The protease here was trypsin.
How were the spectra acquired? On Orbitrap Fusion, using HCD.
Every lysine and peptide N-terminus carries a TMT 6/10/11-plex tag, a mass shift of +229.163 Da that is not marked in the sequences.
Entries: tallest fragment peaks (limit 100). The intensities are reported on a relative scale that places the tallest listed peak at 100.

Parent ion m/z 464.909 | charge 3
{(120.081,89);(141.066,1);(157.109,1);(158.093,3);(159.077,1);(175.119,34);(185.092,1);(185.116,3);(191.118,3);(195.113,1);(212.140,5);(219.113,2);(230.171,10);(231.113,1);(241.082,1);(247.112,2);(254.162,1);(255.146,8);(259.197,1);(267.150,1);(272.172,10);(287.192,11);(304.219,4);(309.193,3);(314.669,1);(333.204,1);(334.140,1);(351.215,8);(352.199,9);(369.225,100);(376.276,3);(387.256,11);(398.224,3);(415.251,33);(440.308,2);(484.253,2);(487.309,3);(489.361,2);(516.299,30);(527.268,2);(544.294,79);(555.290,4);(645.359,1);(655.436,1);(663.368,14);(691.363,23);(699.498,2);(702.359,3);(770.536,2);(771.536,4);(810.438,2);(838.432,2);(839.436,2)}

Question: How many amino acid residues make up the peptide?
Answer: 10 residues long.

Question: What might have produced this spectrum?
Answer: GQEFFADPPR
Est. probability: 0.99

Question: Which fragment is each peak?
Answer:
| m/z | ion |
|---|---|
| 175.12 | y1 |
| 272.17 | y2 |
| 369.23 | y3 |
| 185.12 | y3²⁺ |
| 484.25 | y4 |
| 555.29 | y5 |
| 702.36 | y6 |
| 287.19 | b1 |
| 415.25 | b2 |
| 544.29 | b3 |
| 691.36 | b4 |
| 838.43 | b5 |
| 157.11 | y1-H2O |
| 158.09 | y1-NH3 |
| 254.16 | y2-H2O |
| 255.15 | y2-NH3 |
| 351.22 | y3-H2O |
| 352.20 | y3-NH3 |
| 398.22 | b2-NH3 |
| 527.27 | b3-NH3 |
| 259.20 | a1 |
| 387.26 | a2 |
| 516.30 | a3 |
| 663.37 | a4 |
| 810.44 | a5 |
| 191.12 | internal FA-CO |
| 195.11 | internal PP |
| 219.11 | internal FA |
| 334.14 | internal FAD |
| 120.08 | Imm-F |
| 230.17 | cleaved tag |
| 839.44 | b5 M+1 |

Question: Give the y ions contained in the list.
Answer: y1, y2, y3, y4, y5 and y6.

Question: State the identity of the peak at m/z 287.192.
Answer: Assignment for m/z 287.192: b1, i.e. the first residue (G), charge 1+.

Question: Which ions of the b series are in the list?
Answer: b1, b2, b3, b4 and b5.